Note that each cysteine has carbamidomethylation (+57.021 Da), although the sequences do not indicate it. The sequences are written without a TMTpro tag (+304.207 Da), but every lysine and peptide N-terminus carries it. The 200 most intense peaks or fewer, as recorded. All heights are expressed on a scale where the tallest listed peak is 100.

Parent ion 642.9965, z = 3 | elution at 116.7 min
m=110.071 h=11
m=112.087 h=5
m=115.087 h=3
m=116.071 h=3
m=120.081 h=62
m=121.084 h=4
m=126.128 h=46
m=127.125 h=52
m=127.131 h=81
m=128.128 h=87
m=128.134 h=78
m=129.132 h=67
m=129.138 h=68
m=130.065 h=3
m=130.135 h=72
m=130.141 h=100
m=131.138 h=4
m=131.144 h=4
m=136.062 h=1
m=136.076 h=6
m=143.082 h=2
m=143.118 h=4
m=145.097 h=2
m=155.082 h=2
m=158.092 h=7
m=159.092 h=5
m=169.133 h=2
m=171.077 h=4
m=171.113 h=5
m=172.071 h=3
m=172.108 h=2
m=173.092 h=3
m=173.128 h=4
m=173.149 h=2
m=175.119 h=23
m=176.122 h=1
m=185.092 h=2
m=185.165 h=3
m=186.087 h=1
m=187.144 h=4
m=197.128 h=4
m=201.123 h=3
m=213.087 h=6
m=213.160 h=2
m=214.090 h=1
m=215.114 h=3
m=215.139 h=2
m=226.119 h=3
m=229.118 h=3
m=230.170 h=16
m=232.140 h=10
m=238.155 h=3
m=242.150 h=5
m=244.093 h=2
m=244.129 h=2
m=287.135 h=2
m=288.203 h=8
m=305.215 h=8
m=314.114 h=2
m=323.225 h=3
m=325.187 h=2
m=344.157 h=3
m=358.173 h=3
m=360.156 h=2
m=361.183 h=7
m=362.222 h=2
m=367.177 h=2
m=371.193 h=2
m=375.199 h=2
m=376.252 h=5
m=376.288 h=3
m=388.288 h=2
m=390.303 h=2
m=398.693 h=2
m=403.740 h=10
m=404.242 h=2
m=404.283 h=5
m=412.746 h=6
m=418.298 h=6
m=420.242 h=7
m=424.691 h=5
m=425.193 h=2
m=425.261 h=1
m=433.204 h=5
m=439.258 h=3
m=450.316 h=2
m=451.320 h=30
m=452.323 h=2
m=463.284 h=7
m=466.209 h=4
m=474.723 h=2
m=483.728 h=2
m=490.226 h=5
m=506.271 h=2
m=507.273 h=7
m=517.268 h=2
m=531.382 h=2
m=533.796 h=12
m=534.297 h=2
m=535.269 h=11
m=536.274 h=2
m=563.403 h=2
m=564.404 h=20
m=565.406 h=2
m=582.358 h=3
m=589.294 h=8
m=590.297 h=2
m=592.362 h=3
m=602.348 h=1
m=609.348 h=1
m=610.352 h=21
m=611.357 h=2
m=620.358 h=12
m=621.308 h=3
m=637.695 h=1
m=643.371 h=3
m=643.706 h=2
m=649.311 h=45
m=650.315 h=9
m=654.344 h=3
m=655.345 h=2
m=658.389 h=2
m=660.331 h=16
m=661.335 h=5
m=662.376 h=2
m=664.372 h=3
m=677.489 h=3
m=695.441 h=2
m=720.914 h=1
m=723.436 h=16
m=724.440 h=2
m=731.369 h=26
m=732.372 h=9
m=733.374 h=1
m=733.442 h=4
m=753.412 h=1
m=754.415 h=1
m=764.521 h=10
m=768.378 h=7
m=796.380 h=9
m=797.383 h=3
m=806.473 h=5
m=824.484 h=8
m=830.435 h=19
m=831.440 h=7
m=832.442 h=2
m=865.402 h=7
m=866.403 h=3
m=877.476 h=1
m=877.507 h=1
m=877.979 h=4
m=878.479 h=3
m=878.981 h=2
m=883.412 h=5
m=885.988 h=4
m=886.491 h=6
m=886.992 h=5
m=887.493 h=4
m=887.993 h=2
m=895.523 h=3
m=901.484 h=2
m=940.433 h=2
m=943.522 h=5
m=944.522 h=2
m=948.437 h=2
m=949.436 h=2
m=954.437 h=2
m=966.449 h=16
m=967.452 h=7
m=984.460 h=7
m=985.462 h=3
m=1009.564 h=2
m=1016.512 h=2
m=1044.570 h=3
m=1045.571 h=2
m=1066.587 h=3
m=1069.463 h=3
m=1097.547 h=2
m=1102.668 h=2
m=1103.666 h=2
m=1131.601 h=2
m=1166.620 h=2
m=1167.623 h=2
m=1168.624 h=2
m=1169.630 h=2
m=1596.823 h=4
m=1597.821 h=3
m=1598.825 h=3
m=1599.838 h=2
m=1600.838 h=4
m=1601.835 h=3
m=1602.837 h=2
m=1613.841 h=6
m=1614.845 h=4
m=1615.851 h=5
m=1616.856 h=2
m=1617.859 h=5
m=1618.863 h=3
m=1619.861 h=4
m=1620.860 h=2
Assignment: DDNFSTIVAAVEEGR, probability 0.99
Mods: only the fixed ones; Formula: C76[13C]7H132N20[15N]2O30; Error: +1.1 ppm; Backbone bonds with an ion: 14 of 14; Order not shown by the fragments: none
Annotation: [(130.141, "reporter"), (128.128, "reporter"), (127.131, "reporter"), (128.134, "reporter"), (130.135, "reporter"), (129.138, "reporter"), (129.132, "reporter"), (120.081, "imm. F"), (127.125, "reporter"), (126.128, "reporter"), (649.311, "b3"), (731.369, "y7"), (175.119, "y1"), (830.435, "y8"), (660.331, "y6"), (966.449, "b6-H2O"), (535.269, "b2"), (232.140, "y2"), (650.315, "b3 iso1"), (796.380, "b4"), (732.372, "y7 iso1"), (305.215, "intact tag"), (589.294, "y5"), (361.183, "y3"), (158.092, "y1-NH3"), (507.273, "a2"), (831.440, "y8 iso1"), (420.242, "b1"), (967.452, "b6-H2O iso1"), (865.402, "b5-H2O"), (984.460, "b6"), (661.335, "y6 iso1"), (490.226, "y4"), (171.113, "VA internal"), (242.150, "VAA internal"), (112.087, "imm. R-NH3"), (943.522, "y9"), (883.412, "b5"), (143.118, "VA-CO internal"), (121.084, "imm. F iso1"), (131.144, "reporter"), (131.138, "reporter"), (197.128, "TI-H2O internal"), (187.144, "TI-CO internal"), (797.383, "b4 iso1"), (985.462, "b6 iso1"), (115.087, "AA-CO internal"), (866.403, "b5-H2O iso1"), (215.114, "y2-NH3"), (1044.570, "y10"), (201.123, "VE-CO internal"), (344.157, "y3-NH3"), (229.118, "VE internal"), (185.165, "IV-CO internal"), (944.522, "y9 iso1"), (215.139, "TI internal"), (590.297, "y5 iso1"), (536.274, "b2 iso1"), (832.442, "y8 iso2"), (1045.571, "y10 iso1"), (213.160, "IV internal"), (143.082, "AA internal"), (1131.601, "y11"), (371.193, "AAVE internal"), (1097.547, "b7"), (176.122, "y1 iso1"), (733.374, "y7 iso2")]

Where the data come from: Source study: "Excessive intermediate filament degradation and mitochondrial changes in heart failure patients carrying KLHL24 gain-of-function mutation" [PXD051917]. Sample organism: Homo sapiens. The enzyme used for digestion was trypsin. MS/MS on Orbitrap Exploris 480, fragmentation by HCD.